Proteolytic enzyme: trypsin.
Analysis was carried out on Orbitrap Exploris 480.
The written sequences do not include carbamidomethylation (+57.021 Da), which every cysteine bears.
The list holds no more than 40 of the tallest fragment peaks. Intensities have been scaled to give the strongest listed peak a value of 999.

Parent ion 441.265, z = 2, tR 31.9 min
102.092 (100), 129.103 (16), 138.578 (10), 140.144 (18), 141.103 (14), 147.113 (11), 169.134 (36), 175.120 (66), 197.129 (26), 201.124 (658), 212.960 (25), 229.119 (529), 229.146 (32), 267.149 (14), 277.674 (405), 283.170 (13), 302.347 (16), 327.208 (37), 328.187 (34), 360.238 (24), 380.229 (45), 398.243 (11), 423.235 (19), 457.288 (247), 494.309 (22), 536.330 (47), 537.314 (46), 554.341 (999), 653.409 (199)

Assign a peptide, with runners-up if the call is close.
{"DIVPPGKR": "firm, 99%"}

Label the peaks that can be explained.
554.341 is y5, 201.124 is a2, 229.119 is b2, 277.674 is y5++, 457.288 is y4, 653.409 is y6, 175.120 is y1, 537.314 is y5-NH3, 380.229 is internal-PPGK, 327.208 is y6++, 169.134 is internal-VP-CO, 328.187 is b3, 229.146 is y4++, 197.129 is internal-VP, 360.238 is y3

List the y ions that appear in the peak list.
y1, y3, y4, y5 and y6.

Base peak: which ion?
What appears at m/z 554.341 is y5, namely the last 5 residues (PPGKR), charge 1+.

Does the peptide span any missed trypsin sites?
1; cleavage was missed after K7.